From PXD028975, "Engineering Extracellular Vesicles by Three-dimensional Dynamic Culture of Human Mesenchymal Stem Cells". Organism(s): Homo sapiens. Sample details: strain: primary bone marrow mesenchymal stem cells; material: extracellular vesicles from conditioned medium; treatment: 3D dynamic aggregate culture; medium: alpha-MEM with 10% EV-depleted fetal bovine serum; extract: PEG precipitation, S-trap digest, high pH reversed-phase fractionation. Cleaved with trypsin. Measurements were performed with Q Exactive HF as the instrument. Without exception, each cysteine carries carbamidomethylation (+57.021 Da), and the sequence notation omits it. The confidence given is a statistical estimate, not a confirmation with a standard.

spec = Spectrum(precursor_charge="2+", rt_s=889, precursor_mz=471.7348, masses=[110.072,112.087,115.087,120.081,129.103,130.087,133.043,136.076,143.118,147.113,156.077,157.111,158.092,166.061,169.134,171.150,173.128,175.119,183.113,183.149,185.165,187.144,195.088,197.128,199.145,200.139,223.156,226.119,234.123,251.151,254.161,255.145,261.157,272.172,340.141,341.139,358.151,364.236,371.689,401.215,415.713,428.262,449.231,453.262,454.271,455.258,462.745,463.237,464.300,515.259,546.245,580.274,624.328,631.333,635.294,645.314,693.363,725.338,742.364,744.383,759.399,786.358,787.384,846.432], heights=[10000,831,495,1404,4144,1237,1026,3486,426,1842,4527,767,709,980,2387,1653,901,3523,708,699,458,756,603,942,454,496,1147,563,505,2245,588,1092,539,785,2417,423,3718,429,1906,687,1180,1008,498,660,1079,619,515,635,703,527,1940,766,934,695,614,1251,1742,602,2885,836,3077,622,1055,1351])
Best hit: RPPLCYH (prob. 0.55)
Peaks accounted for: 156.077 [y1 +H] | 786.358 [y6] | 254.161 [b2 +RP] | 464.300 [b4 +PL] | 624.328 [b5 +C] | 787.384 [b6 +Y] | 759.399 [a6] | 110.072 [imm. H] | 112.087 [imm. R-NH3] | 133.043 [imm. C(cam)] | 136.076 [imm. Y]